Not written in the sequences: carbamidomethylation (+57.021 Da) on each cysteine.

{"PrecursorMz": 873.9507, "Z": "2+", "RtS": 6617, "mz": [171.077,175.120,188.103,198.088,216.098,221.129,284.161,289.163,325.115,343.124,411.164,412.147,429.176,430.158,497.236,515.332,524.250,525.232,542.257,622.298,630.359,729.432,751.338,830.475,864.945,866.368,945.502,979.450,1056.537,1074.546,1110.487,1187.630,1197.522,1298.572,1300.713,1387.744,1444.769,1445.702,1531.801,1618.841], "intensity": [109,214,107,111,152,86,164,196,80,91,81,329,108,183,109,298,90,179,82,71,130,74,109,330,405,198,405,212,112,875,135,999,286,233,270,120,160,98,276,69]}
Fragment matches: 175.120 [y1] | 515.332 [y4] | 630.359 [y5] | 729.432 [y6] | 830.475 [y7] | 945.502 [y8] | 1074.546 [y9] | 1187.630 [y10] | 1300.713 [y11] | 1387.744 [y12] | 1444.769 [y13] | 1531.801 [y14] | 1618.841 [y15] | 216.098 [b2] | 1056.537 [y9-H2O] | 198.088 [b2-H2O] | 343.124 [b4-NH3] | 429.176 [b5-H2O] | 430.158 [b5-NH3] | 542.257 [b6-H2O] | 188.103 [a2] | 864.945 [p-H2O 2+]
Match: QSSGSIIEDTVN(deam)NLIR (0.95)
Mods: deamidation on N12
Elemental formula: C72H123N21O29
Monoisotopic mass: 1745.8796 Da
Explained intensity: 67%
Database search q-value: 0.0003
Stretches of unproven order: N13-I15

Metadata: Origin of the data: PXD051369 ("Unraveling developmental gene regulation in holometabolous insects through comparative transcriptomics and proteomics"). Species sampled: Bombyx mori. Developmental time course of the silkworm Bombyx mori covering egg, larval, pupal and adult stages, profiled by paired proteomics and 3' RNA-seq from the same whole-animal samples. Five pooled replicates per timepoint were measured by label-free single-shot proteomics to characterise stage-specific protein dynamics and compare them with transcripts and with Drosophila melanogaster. Sample details: material: whole animal; time: pupa, day 3 post-pupation; stage: pupa. The proteins had been digested by trypsin. Fragment spectra were generated by HCD and measured on Orbitrap Exploris 480.